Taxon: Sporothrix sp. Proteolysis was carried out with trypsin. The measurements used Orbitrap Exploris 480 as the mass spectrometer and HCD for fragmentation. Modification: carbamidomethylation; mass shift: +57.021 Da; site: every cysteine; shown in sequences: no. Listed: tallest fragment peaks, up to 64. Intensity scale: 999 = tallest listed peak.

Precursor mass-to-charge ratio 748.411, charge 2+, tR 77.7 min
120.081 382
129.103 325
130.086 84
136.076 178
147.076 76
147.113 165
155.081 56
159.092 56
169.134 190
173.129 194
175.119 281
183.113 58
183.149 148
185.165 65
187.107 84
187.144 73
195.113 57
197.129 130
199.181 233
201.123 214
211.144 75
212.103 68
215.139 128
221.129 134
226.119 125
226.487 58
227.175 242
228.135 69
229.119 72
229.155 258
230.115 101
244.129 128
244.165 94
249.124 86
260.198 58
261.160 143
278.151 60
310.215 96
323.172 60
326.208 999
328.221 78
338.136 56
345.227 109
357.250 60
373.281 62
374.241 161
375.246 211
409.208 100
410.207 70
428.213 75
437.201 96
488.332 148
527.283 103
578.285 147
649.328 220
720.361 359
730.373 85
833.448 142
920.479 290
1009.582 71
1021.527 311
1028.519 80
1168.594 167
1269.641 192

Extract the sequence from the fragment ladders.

For the precursor at m/z 748.411 in charge state 2+, the neutral mass is 1494.807 Da.

y series read C-terminus first; origin at water plus a proton (19.018):
y1 175.119: +156.101 = R
y 578.285: +403.166 = a gap of unknown composition
y 649.328: +71.043 = A
y 720.361: +71.033 = A
y 833.448: +113.087 = L/I
y 920.479: +87.031 = S
y 1021.527: +101.048 = T
y 1168.594: +147.067 = F
y 1269.641: +101.047 = T
Last y -> MH+ (whole peptide): 226.17 = tentatively L/I + L/I

b series from the N-terminal end, starting value H+ (1.007):
b2 227.175: +226.168 = tentatively L/I + L/I
b3 328.221: +101.046 = T

That gives {226.168}TFTSLAA{403.166}R; these steps do not settle the rest. Leu and Ile weigh the same, so both are written L.

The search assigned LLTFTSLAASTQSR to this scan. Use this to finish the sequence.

- LL: calculated 226.168, observed 226.168
- STQS: calculated 403.170, observed 403.166
The peptide's calculated mass is 1494.804 Da.

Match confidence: almost certain
Ions assigned: {"120.081": "imm. F", "175.119": "y1", "199.181": "a2", "212.103": "int(AAS-H2O)", "227.175": "b2", "230.115": "int(AAS)", "310.215": "b3-H2O", "328.221": "b3", "437.201": "int(TFTS)", "578.285": "y5", "649.328": "y6", "720.361": "y7", "833.448": "y8", "920.479": "y9", "1021.527": "y10", "1168.594": "y11", "1269.641": "y12"}